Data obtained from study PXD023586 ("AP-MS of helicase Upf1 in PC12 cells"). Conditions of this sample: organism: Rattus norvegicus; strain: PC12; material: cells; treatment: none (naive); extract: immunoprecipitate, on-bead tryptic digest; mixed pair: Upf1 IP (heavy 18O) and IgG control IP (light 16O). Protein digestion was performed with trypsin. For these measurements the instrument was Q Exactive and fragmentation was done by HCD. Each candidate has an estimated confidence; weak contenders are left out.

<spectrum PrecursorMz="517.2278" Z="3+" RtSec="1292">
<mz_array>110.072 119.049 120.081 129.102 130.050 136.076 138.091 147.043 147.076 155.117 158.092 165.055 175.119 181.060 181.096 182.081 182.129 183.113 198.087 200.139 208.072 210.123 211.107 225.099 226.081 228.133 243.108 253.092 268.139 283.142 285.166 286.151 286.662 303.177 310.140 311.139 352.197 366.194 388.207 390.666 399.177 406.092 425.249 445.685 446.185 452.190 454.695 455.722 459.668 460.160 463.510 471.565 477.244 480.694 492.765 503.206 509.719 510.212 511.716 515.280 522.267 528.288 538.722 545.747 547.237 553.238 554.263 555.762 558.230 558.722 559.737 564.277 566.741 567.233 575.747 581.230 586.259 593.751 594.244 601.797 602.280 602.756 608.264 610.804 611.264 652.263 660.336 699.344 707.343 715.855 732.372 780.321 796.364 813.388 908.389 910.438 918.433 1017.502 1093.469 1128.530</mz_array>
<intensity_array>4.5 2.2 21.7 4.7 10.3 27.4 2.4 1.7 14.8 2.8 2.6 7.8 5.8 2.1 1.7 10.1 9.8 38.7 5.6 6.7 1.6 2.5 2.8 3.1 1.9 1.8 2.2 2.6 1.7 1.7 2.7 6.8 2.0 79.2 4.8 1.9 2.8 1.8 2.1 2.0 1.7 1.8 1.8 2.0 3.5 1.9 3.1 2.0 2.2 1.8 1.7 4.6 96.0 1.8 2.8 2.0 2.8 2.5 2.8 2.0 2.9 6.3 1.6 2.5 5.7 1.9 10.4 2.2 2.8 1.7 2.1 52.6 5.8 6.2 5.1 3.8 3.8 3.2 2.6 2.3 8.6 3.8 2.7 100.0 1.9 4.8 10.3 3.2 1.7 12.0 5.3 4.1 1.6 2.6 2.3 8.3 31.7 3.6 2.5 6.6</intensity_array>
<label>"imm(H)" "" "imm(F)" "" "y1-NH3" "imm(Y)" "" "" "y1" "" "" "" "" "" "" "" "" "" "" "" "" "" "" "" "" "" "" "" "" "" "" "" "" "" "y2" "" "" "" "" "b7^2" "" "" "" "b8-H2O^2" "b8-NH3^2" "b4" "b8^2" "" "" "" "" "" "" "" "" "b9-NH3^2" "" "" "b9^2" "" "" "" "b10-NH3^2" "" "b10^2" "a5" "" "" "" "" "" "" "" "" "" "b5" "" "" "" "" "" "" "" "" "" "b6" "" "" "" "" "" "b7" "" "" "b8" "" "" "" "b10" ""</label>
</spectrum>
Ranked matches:
  AQHDEAQQNAFYQ	0.95
Mods: none
Intensity explained: 16%
Bonds covered: 9 of 12
Neutral mass: 1548.662 Da
Peptide ends: one end was not made by the enzyme